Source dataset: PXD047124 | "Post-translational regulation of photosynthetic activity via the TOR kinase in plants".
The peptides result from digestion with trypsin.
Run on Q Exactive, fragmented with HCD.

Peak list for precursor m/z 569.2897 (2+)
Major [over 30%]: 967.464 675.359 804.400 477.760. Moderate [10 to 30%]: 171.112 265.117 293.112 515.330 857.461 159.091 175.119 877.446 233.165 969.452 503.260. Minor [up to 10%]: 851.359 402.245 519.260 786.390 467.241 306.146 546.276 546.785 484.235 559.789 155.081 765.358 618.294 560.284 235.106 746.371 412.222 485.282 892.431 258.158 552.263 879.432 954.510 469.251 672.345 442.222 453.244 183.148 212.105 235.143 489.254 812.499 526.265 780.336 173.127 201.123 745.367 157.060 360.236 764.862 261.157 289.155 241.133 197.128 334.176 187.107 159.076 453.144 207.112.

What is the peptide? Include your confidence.
AVYEC[Carbamidomethyl]LRGGL
Assignment confidence: 99%

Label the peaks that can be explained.
967.464 -> y8+; 675.359 -> y6+; 804.400 -> y7+; 171.112 -> b2+; 265.117 -> internal YE-CO; 293.112 -> internal YE; 515.330 -> y5+; 402.245 -> y4+; 786.390 -> y7-H2O+; 484.235 -> y8++; 560.284 -> prec-H2O++; 892.431 -> b7+; 334.176 -> b3+; 453.144 -> internal YEC[Carbamidomethyl]

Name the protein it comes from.
Ribulose bisphosphate carboxylase large chain (rbcL, Q3C1J4, Nicotiana sylvestris), residues 188 to 197 (other genes whose proteins hold it: 1).

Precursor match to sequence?
The calculated m/z is 569.2897, so the error is 0.0 ppm.

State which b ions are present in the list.
b2, b3 and b7.

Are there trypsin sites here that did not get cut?
1, located after R7.